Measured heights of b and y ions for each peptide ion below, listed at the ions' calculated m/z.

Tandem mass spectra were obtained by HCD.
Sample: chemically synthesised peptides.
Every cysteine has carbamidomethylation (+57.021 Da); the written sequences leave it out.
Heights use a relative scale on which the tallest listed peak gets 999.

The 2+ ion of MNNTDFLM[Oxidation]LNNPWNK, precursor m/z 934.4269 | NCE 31
147.113 80 y1
246.091 350 b2
261.156 360 y2
360.134 140 b3
447.235 120 y3
461.181 90 b4
544.288 999 y4
576.208 90 b5
658.331 240 y5
723.277 10 b6
772.374 300 y6
836.361 30 b7
885.458 330 y7
983.396 20 b8
1032.493 320 y8
1145.577 250 y9
1292.646 130 y10
1407.673 120 y11
1508.720 70 y12
1622.763 20 y13

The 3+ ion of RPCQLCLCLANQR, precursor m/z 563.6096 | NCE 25
175.119 80 y1
254.161 90 b2
271.629 70 b4 2+
301.174 60 y5 2+
303.178 50 y2
328.171 90 b5 2+
381.190 200 y6 2+
408.186 330 b6 2+
414.192 20 b3
417.220 320 y3
437.732 60 y7 2+
464.728 250 b7 2+
488.258 999 y4
517.747 40 y8 2+
542.250 230 b4
544.744 350 b8 2+
601.342 749 y5
636.804 110 b10 2+
655.334 390 b5
757.855 20 b12 2+
761.372 909 y6
815.365 460 b6
874.456 380 y7
928.449 350 b7
1034.487 100 y8
1088.480 170 b8
1201.564 10 b9

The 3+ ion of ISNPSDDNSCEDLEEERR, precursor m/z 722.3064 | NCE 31
175.119 60 y1
201.123 70 b2
315.166 40 b3
331.220 30 y2
416.220 80 y6 2+
460.263 20 y3
473.733 20 y7 2+
538.254 20 y8 2+
589.305 30 y4
618.270 110 y9 2+
661.786 90 y10 2+
718.807 260 y11 2+
776.321 230 y12 2+
831.432 100 y6
833.834 200 y13 2+
877.350 280 y14 2+
925.877 999 y15 2+
982.898 160 y16 2+
1026.414 290 y17 2+

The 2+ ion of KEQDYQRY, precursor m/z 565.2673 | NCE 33
182.081 140 y1
258.145 80 b2
338.182 60 y2
386.203 60 b3
466.241 140 y3
474.730 70 b7 2+
501.230 140 b4
629.304 440 y4
744.331 360 y5
792.352 40 b6
872.390 889 y6
1001.432 999 y7

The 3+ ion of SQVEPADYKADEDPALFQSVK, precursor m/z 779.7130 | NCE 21
216.098 789 b2
315.166 320 b3
333.213 10 y3
444.209 350 b4
445.261 80 y8 2+
461.272 10 y4
608.340 30 y5
667.299 10 b12 2+
721.424 20 y6
724.812 50 b13 2+
727.326 10 b7
805.907 50 y14 2+
808.857 10 b15 2+
863.420 20 y15 2+
889.514 110 y8
898.939 20 y16 2+
947.465 999 y17 2+
1004.541 30 y9
1011.986 410 y18 2+
1061.521 589 y19 2+
1133.584 10 y10
1319.648 10 y12
1448.618 20 b13

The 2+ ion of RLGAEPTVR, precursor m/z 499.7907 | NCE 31
175.119 929 y1
270.192 30 b2
274.187 60 y2
363.201 40 b7 2+
398.251 80 b4
472.288 919 y4
527.294 999 b5
601.330 30 y5
624.346 20 b6
672.367 30 y6
725.394 390 b7
729.389 350 y7
824.462 400 b8
842.473 480 y8

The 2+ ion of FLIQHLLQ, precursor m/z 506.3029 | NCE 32
147.076 999 y1
260.160 180 y2
261.160 849 b2
510.303 400 y4
638.362 140 y5
639.361 250 b5
751.446 829 y6
752.445 649 b6
864.530 210 y7
865.529 280 b7

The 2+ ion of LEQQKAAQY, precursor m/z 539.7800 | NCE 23
182.081 500 y1
243.134 874 b2
310.140 312 y2
371.193 208 b3
381.177 83 y3
385.214 104 b7 2+
418.717 770 y7 2+
449.243 999 b8 2+
452.214 83 y4
483.238 187 y8 2+
499.251 208 b4
580.309 250 y5
627.346 125 b5
698.383 166 b6
708.367 375 y6
769.420 500 b7
836.426 853 y7
897.479 500 b8
965.469 104 y8

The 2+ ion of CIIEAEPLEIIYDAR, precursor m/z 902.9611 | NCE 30
175.119 40 y1
246.156 220 y2
274.122 559 b2
361.183 30 y3
387.206 180 b3
516.249 140 b4
524.246 70 y4
545.301 30 y9 2+
587.286 90 b5
637.330 70 y5
716.328 50 b6
750.414 70 y6
879.457 50 y7
992.541 20 y8
1089.594 999 y9
1218.636 330 y10
1289.674 350 y11
1418.716 360 y12
1531.800 290 y13

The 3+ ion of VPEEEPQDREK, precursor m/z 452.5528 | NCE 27
147.113 20 y1
197.128 39 b2
216.632 20 y3 2+
386.701 157 y6 2+
432.257 39 y3
515.744 98 y8 2+
547.283 39 y4
580.265 274 y9 2+
628.791 999 y10 2+
772.395 137 y6
901.437 39 y7
1030.480 39 y8

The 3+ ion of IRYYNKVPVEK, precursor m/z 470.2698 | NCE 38
147.113 726 y1
236.642 169 y4 2+
270.192 389 b2
276.155 869 y2
375.224 389 y3
433.256 234 b3
469.266 363 b7 2+
472.277 999 y4
517.793 39 b8 2+
571.345 117 y5
596.319 506 b4
710.362 726 b5
838.457 830 b6
937.525 39 b7